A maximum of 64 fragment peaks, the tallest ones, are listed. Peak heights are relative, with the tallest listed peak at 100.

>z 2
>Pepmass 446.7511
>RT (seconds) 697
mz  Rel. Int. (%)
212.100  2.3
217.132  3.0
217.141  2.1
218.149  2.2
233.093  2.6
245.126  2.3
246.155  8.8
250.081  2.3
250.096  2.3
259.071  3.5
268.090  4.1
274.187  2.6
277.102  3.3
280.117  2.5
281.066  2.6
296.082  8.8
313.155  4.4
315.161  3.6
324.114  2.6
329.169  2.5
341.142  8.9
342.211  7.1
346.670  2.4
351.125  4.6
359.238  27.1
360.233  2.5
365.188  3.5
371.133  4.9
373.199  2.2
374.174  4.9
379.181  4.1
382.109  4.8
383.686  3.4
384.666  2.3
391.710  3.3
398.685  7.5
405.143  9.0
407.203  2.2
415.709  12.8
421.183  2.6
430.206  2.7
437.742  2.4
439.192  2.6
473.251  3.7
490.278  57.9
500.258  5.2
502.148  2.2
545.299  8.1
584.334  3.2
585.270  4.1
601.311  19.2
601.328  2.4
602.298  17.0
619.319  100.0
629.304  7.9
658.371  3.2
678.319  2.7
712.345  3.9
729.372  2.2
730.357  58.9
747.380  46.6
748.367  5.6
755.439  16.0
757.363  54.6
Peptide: HPIVGDVR
Est. probability: 65%
Annotation: y2 274.187 | precursor-18^2+ 437.742 | y5 545.299 | b6-18 601.311 | b6 619.319 | y7 755.439
Likely also present: M(+15.99)QEMIAR, 2+, precursor 447.71. Ions: y2 246.155 | y3 359.238 | b3 405.143 | y4 490.278 | y6 747.380

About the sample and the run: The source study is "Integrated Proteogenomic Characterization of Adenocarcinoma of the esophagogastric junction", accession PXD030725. Biological source: Homo sapiens. Recorded for this sample: material: esophagogastric junction tissue. Cleavage enzyme: trypsin. The measurements were made on autoflex.